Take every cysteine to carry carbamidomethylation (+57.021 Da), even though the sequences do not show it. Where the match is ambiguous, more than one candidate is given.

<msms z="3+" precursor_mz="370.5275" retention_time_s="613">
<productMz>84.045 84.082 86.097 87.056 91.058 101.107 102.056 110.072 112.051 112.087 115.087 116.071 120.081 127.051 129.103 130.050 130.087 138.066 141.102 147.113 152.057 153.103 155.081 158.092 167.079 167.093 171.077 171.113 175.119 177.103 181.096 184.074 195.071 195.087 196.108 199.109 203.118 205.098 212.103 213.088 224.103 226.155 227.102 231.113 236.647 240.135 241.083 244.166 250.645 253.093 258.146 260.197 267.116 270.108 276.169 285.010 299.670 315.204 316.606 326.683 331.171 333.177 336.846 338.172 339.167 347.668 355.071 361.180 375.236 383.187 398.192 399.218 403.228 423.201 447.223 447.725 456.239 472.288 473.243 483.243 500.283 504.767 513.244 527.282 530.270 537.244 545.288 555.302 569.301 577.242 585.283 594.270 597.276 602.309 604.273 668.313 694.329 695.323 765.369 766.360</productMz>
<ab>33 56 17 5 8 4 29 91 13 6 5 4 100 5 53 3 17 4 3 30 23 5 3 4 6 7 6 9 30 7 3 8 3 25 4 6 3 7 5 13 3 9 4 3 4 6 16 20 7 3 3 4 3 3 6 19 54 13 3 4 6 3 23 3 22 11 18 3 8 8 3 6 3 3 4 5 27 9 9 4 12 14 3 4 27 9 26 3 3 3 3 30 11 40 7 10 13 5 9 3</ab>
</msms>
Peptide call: TPNNRPDAPK
Confidence in the match: 90%
Calculated monoisotopic mass: 1108.5625 Da | Precursor mass error: -1.7 ppm | Share of listed intensity explained: 25% | Backbone bonds with an ion: 7 of 9 | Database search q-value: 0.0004 | Observed mass: 1108.561 Da
Annotation: 147.11 y1, 244.17 y2, 315.20 y3, 527.28 y5, 399.22 y7(2+), 456.24 y8(2+), 504.77 y9(2+), 336.85 y9(3+), 199.11 b2, 398.19 b7(2+), 129.10 y1-H2O, 130.09 y1-NH3, 226.16 y2-H2O, 447.73 y8-NH3(2+), 181.10 b2-H2O, 171.11 a2, 84.08 imm K-NH3, 87.06 imm N, 101.11 imm K, 112.09 imm R-NH3

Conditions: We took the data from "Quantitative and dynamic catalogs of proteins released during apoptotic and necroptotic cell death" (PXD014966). The sample was sourced from Homo sapiens. The sample: treatment: vehicle (DMSO); time: 7 h; method: label-free. The protease here was trypsin. Precursors were fragmented using HCD.